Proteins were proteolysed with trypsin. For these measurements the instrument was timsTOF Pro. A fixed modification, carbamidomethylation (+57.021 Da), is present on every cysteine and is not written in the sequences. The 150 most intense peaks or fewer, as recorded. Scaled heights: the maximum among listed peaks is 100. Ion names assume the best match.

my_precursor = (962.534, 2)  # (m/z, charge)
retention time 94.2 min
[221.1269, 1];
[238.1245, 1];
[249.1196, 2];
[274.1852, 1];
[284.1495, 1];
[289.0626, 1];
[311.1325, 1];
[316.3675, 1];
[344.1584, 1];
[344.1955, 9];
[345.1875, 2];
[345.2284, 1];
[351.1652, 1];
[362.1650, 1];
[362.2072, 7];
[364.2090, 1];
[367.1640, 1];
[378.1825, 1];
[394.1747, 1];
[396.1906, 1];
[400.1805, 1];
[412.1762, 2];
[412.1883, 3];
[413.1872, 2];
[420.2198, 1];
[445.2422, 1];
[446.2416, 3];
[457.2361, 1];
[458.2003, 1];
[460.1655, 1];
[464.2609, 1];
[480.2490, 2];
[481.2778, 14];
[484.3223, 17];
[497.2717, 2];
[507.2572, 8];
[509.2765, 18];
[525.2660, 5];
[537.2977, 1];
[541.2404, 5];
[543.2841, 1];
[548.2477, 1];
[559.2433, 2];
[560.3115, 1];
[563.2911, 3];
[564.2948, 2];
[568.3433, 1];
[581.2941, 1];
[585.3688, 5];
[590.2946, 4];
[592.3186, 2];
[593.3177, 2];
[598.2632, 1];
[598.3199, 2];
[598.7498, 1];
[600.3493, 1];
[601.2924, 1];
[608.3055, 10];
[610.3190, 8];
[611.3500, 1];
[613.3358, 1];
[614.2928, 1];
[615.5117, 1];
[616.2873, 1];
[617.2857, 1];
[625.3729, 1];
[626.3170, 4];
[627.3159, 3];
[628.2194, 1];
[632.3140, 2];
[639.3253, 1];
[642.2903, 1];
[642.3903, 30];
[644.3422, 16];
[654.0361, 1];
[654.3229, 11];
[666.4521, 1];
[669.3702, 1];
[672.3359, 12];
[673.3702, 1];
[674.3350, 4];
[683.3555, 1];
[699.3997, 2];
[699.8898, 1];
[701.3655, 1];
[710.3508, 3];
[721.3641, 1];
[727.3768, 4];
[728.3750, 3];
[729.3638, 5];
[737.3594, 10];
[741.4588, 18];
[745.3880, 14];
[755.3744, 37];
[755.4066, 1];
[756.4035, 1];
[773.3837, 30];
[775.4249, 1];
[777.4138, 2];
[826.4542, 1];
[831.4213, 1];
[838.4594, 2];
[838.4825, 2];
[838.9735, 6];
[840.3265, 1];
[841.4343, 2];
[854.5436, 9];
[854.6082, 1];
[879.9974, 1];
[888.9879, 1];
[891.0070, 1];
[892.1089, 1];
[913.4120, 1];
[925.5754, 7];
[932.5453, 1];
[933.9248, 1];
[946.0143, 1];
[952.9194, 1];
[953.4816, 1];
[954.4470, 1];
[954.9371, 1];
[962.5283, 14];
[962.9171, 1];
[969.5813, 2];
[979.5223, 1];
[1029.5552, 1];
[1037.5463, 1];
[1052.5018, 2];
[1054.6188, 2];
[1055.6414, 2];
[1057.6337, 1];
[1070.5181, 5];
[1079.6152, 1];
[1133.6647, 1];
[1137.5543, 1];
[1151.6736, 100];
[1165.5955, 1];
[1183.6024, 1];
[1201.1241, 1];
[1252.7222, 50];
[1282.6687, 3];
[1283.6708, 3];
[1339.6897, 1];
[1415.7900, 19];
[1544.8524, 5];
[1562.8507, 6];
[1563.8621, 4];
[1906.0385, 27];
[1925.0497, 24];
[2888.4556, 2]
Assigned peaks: y2+ 274.1852 | y4+ 484.3223 | y5+ 585.3688 | y6+ 642.3903 | y7+ 741.4588 | y8+ 854.5436 | y9+ 925.5754 | y10+ 1054.6188 | y11+ 1151.6736 | y12+ 1252.7222 | y13+ 1415.7900 | y14+ 1562.8507 | y16++ 888.9879 | b2+ 249.1196 | b3+ 362.2072 | b4+ 509.2765 | b5+ 672.3359 | b6+ 773.3837 | b9+ 1070.5181 | b10+ 1183.6024 | b11+ 1282.6687 | b12+ 1339.6897 | y5-NH3+ 568.3433 | y11-H2O+ 1133.6647 | y14-H2O+ 1544.8524 | y16-H2O++ 879.9974 | b3-H2O+ 344.1955 | b5-H2O+ 654.3229 | b6-H2O+ 755.3744 | b9-H2O+ 1052.5018 | b10-H2O+ 1165.5955 | a2+ 221.1269 | a4+ 481.2778 | a5+ 644.3422 | a6+ 745.3880 | precursor++ 962.5283 | internal-FYT-H2O 394.1747 | internal-FYT 412.1883 | internal-TLFY 525.2660 | b11+ isotope 1283.6708 | y14+ isotope 1563.8621
Rank 1: FTLFYTPEALVGTPIVR (0.99)
PTMs: none; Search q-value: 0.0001; Observed mass: 1923.053 Da; Order not fixed by the main ion series: P14-I15, V16-R17